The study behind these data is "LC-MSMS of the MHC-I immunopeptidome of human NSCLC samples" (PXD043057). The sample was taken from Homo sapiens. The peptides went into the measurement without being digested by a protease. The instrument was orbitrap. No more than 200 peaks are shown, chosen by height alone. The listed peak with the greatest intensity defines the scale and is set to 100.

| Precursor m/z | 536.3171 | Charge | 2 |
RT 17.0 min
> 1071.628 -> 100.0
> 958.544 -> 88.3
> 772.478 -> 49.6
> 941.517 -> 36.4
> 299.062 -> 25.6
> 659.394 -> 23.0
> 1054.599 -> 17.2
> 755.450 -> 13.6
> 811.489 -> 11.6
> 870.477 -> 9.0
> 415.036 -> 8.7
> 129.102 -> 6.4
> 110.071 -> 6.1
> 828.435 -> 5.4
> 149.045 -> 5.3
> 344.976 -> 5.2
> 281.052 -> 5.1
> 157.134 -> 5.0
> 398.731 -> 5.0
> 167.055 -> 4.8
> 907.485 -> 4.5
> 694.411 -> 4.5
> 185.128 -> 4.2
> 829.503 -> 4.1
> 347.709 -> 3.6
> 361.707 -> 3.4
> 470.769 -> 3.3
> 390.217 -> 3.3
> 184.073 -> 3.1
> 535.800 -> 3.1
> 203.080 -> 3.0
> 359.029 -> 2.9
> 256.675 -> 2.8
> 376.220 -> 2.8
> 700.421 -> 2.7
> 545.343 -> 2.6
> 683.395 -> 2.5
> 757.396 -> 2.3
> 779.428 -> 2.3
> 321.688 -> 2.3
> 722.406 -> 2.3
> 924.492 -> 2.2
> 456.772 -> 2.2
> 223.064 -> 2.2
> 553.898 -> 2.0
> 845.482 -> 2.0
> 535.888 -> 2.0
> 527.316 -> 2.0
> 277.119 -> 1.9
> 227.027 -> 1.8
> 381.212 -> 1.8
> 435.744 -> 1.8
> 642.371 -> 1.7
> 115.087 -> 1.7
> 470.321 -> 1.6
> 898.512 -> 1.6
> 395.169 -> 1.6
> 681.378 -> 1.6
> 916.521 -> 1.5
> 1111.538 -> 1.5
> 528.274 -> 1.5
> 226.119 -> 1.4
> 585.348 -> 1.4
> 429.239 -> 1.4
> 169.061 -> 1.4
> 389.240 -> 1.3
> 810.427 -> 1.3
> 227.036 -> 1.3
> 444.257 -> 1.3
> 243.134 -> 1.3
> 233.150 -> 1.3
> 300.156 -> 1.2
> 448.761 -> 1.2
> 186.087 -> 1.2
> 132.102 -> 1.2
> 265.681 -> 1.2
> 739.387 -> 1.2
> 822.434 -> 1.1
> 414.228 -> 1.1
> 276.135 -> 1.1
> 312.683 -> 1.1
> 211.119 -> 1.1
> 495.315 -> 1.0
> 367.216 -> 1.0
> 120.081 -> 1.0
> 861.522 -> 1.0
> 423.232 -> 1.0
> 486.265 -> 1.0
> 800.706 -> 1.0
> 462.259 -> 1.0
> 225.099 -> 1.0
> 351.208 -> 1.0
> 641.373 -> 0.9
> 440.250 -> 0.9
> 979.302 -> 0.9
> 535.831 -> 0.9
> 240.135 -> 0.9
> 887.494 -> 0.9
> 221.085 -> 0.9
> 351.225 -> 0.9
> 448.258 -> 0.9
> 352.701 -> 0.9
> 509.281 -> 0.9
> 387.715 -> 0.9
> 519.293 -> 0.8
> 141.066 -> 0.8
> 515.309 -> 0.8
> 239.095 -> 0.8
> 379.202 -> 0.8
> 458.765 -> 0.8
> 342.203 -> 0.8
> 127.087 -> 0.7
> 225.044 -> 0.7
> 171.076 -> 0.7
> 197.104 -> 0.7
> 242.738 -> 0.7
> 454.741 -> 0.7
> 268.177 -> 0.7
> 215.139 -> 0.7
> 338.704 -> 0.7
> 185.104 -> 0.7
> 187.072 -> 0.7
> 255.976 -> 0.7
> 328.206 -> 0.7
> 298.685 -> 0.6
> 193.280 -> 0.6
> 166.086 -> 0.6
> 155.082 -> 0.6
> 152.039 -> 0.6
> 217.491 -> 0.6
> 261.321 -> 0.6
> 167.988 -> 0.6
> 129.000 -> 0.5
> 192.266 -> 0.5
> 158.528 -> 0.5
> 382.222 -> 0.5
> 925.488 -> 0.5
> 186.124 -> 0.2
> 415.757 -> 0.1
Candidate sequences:
1. IADARRKEL, probability 0.99
Error: +0.0 ppm
Intensity explained: 57%
Backbone bonds with an ion: 8 of 8
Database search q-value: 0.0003
Species: Homo sapiens
Ion assignments:
| m/z | ion |
|---|---|
| 132.102 | y1+ |
| 157.134 | a2+ |
| 185.128 | b2+ |
| 187.072 | int. AD |
| 243.134 | y2-H2O+ |
| 300.156 | b3+ |
| 342.203 | b6++ |
| 351.225 | y5++ |
| 389.240 | y3+ |
| 435.744 | y7-NH3++ |
| 444.257 | y7++ |
| 462.259 | b8-NH3++ |
| 470.769 | b8++ |
| 509.281 | b5-H2O+ |
| 527.316 | precursor-H2O++ |
| 545.343 | y4+ |
| 683.395 | b6+ |
| 755.450 | y6-NH3+ |
| 772.478 | y6+ |
| 811.489 | b7+ |
| 870.477 | y7-NH3+ |
| 941.517 | y8-NH3+ |
| 958.544 | y8+ |
| 1071.628 | precursor+ |
Further peaks fit a co-eluting peptide: GRKGVSHGQF, 2+, precursor 536.79. Ions: y1+ 166.086, b6+ 585.348, b7+ 722.406, b8+ 779.428, b9+ 907.485